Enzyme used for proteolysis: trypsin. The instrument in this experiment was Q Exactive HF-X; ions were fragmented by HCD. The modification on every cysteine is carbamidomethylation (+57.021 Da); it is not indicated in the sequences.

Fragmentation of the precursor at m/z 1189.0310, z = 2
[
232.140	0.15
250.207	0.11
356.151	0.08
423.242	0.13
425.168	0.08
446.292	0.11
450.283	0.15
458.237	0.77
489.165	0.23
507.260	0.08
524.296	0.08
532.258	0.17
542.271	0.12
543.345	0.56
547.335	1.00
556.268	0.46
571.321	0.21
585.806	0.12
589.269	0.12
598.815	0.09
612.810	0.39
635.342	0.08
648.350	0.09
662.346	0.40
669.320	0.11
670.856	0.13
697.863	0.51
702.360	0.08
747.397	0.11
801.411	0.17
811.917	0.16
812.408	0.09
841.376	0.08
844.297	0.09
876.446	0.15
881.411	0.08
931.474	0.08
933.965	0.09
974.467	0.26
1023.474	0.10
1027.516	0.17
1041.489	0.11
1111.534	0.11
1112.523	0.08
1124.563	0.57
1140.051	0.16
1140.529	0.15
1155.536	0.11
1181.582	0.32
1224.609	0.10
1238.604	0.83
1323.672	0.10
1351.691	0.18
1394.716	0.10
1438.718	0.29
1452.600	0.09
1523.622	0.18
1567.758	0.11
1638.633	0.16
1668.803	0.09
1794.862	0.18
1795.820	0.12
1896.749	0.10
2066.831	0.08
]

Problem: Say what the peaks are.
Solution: 1238.604 -> y12+, 458.237 -> y4+, 1124.563 -> y10+, 1181.582 -> y11+, 1438.718 -> y14+, 571.321 -> y5+, 1794.862 -> y18-H3PO4+, 1351.691 -> y13+, 801.411 -> y7+, 1027.516 -> y9+, 1140.051 -> precursor-H3PO4++, 232.140 -> y2+, 1567.758 -> y15+, 1041.489 -> b12-H3PO4+, 1155.536 -> b14-H3PO4+, 1668.803 -> y16+, 841.376 -> b10-H3PO4+

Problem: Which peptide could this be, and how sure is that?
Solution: LGADGAGS[Phospho]TESLGGPPETELPEGR
Confidence: fairly high, 90%
Other possibilities: LGADGAGST[Phospho]ESLGGPPETELPEGR, very low, 10%
Positional isomers that this scan does not fully resolve.

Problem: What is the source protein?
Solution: Coiled-coil domain-containing protein 88B (CCDC88B, A6NC98), residues 1338 to 1361.

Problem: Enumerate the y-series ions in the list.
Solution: y2, y4, y5, y7, y9, y10, y11, y12, y13, y14, y15 and y16.

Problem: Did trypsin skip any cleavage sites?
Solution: Missed sites: 0.

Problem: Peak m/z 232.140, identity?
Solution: The peak at m/z 232.140 comes from y2+, that is, the last 2 residues (GR), charge 1+.